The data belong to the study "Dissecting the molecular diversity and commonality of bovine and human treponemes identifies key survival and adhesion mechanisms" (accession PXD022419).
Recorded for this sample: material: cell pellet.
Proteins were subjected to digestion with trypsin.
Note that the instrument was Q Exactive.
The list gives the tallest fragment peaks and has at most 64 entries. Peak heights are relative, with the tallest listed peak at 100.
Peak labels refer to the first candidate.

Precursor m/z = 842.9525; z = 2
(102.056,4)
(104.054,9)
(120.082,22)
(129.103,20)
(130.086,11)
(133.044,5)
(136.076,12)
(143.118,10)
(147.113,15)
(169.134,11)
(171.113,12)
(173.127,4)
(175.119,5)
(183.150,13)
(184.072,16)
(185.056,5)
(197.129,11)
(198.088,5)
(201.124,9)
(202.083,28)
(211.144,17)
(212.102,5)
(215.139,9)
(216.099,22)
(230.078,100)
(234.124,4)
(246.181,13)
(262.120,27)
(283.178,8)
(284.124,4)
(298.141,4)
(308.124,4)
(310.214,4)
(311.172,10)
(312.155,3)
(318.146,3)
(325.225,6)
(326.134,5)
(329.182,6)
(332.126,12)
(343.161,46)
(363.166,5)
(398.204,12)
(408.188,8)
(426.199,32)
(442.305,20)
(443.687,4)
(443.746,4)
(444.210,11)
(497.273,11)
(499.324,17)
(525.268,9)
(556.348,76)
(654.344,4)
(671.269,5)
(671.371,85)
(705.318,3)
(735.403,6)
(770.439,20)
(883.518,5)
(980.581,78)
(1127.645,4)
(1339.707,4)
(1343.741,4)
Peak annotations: 120.082: Imm-F, 129.103: y1-H2O, 130.086: y1-NH3, 147.113: y1, 169.134: PV-CO internal, 183.150: PL-CO internal, 197.129: PV internal, 198.088: TN-H2O internal, 202.083: a2, 211.144: PL internal, 212.102: GGP internal, 215.139: IT internal, 216.099: TN internal, 230.078: b2, 234.124: NF-CO internal, 246.181: y2, 262.120: NF internal, 310.214: PLV internal, 311.172: GGPV internal, 326.134: b3-NH3, 329.182: ITN internal, 343.161: b3, 363.166: TNF internal, 426.199: b4-H2O, 442.305: y4, 444.210: b4, 499.324: y5, 556.348: y6, 654.344: y7-NH3, 671.371: y7, 705.318: b6, 770.439: y8, 883.518: y9, 980.581: y10, 1127.645: y11
Match: NDITNFPLVN[+0.9840]GGPVVK, almost certain
Modified residues: deamidation on N10
Error: +4.3 ppm
Bond coverage: 13 of 15
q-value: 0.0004
Protein match: M18 family aminopeptidase (HMPREF9195_01583, A0AA87NQY1)
Location: 332-347
Neutral mass: 1683.890 Da
Residues whose order the peaks leave open: N1-D2, P13-V14